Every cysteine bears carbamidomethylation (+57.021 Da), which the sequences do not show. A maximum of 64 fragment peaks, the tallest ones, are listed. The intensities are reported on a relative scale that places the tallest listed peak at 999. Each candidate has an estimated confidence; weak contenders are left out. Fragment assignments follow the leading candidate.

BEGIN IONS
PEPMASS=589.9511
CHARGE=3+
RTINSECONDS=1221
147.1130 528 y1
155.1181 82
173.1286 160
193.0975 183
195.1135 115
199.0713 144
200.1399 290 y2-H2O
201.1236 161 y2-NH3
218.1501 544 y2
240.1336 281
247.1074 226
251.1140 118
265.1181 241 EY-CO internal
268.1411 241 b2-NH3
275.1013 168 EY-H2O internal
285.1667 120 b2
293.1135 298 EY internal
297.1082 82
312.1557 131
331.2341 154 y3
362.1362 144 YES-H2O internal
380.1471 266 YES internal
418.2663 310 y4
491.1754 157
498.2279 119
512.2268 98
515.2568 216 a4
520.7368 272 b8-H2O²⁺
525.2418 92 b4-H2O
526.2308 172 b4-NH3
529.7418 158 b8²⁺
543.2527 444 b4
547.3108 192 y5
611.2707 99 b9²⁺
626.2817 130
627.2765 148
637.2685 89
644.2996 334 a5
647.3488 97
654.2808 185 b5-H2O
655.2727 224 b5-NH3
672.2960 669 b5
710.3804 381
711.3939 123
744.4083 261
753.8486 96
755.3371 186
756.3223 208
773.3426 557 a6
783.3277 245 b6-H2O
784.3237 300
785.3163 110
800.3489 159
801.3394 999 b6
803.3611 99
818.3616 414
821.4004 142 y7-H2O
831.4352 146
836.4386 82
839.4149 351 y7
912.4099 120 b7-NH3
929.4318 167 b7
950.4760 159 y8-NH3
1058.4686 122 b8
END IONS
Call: QREEEEKEYESLAK (prob. 99%)
Formula: C74H118N20O30
Theoretical neutral mass: 1766.8323 Da
Precursor mass error: -0.5 ppm
Explained intensity: 66%
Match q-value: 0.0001

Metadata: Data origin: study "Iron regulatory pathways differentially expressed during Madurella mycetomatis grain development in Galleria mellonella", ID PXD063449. This sample is of Madurella mycetomatis origin. The sample: strain: MM55; material: mycelia; treatment: iron limitation; time: 7 days; medium: iron-deplete yeast nitrogen base with glucose and glutamine, pH 6.5; extract: SDS lysate, FASP tryptic digest. The sample was digested using trypsin. Recorded with HCD fragmentation (instrument: Q Exactive).